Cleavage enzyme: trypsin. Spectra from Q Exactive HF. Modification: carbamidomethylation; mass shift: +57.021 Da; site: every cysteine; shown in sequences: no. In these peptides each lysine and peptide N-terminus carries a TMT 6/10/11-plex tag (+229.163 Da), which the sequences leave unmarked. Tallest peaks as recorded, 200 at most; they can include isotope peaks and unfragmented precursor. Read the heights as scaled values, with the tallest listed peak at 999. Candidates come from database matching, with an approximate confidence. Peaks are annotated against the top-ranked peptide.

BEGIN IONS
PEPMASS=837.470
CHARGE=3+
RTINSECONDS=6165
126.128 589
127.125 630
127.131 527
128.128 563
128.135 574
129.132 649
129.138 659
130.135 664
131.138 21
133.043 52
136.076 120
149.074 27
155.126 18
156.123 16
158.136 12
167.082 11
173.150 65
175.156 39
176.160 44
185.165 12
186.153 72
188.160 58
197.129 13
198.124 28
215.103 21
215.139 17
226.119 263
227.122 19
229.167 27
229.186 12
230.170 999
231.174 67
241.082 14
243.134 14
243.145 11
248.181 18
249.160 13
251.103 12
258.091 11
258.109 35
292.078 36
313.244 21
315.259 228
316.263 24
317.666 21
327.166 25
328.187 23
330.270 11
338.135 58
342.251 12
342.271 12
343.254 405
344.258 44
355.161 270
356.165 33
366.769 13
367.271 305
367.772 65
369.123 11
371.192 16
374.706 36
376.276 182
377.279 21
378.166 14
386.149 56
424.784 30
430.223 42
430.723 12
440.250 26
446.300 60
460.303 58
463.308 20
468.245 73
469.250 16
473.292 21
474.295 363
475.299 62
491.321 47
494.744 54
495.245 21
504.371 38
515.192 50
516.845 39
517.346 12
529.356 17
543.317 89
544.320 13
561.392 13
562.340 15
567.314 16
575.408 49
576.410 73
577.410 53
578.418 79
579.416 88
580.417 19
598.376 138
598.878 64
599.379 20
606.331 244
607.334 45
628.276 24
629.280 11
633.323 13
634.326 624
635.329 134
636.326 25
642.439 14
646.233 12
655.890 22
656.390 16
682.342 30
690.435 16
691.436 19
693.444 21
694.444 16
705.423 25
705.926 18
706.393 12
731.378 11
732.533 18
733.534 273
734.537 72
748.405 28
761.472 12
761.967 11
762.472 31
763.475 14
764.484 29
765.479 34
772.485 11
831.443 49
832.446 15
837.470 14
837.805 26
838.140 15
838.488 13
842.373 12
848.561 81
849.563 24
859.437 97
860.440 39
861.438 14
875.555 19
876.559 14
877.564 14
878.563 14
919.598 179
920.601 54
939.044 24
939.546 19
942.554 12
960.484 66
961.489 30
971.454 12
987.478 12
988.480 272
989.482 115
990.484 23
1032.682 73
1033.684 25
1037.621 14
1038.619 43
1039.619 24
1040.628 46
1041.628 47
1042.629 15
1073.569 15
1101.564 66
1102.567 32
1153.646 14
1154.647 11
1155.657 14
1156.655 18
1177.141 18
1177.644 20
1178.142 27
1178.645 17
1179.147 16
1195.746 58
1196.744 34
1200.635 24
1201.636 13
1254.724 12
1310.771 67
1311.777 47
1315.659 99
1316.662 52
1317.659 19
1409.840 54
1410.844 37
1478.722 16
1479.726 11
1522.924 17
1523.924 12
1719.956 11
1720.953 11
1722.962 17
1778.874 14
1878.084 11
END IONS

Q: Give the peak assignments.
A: y1 (376.28) | y2 (733.53) | y2 2+ (367.27) | y3 (848.56) | y3 2+ (424.78) | y4 (919.60) | y4 2+ (460.30) | y5 (1032.68) | y5 2+ (516.85) | y6 (1195.75) | y6 2+ (598.38) | y7 (1310.77) | y7 2+ (655.89) | y8 (1409.84) | y8 2+ (705.42) | y9 (1522.92) | y12 2+ (939.04) | b1 (343.25) | b2 (474.30) | b3 (634.33) | b4 (731.38) | b5 (859.44) | b6 (988.48) | b7 (1101.56) | b8 (1200.64) | b9 (1315.66) | b10 (1478.72) | b6-NH3 (971.45) | a1 (315.26) | a2 (446.30) | a3 (606.33) | a5 (831.44) | a6 (960.48) | a7 (1073.57) | precursor 3+ (837.47) | int. PQ-CO (198.12) | int. VD (215.10) | int. EI-CO (215.14) | int. PQ (226.12) | int. EI (243.13) | int. CP (258.09) | int. QE (258.11) | int. MC (292.08) | int. IVD (328.19) | int. PQE (355.16) | int. QEI (371.19) | int. VDY (378.17) | int. CPQ (386.15) | int. PQEI (468.25) | int. DK (473.29) | int. CPQE (515.19) | int. PQEIV (567.31) | int. PQEIVD (682.34) | imm(C(cam)) (133.04) | imm(Y) (136.08) | cleaved tag (230.17) | reporter ion (126.13) | reporter ion (127.13) | reporter ion (127.13) | reporter ion (128.13) | reporter ion (128.14) | reporter ion (129.13) | reporter ion (129.14) | reporter ion (130.14) | reporter ion (131.14) | int. PQ isotope (227.12) | cleaved tag isotope (231.17) | a1 isotope (316.26) | b1 isotope (344.26) | int. PQE isotope (356.17) | y2 2+ isotope (367.77) | y1 isotope (377.28) | int. PQEI isotope (469.25) | b2 isotope (475.30) | y5 2+ isotope (517.35) | y6 2+ isotope (598.88) | y6 2+ 2nd isotope (599.38) | a3 isotope (607.33) | b3 isotope (635.33) | y7 2+ isotope (656.39) | y8 2+ isotope (705.93) | y2 isotope (734.54) | a5 isotope (832.45) | precursor 3+ isotope (837.81) | precursor 3+ 2nd isotope (838.14) | y3 isotope (849.56) | b5 isotope (860.44) | b5 2nd isotope (861.44) | y4 isotope (920.60) | y12 2+ isotope (939.55) | a6 isotope (961.49) | b6 isotope (989.48) | b6 2nd isotope (990.48) | y5 isotope (1033.68) | b7 isotope (1102.57) | y6 isotope (1196.74) | b8 isotope (1201.64) | y7 isotope (1311.78) | b9 isotope (1316.66) | b9 2nd isotope (1317.66) | y8 isotope (1410.84) | b10 isotope (1479.73) | y9 isotope (1523.92)

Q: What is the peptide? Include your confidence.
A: LMCPQEIVDYIADKK
Estimated probability: 99%
Also possible: -

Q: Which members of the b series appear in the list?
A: b1, b2, b3, b4, b5, b6, b7, b8, b9 and b10.

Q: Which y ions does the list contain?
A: y1, y2, y3, y4, y5, y6, y7, y8, y9 and y12.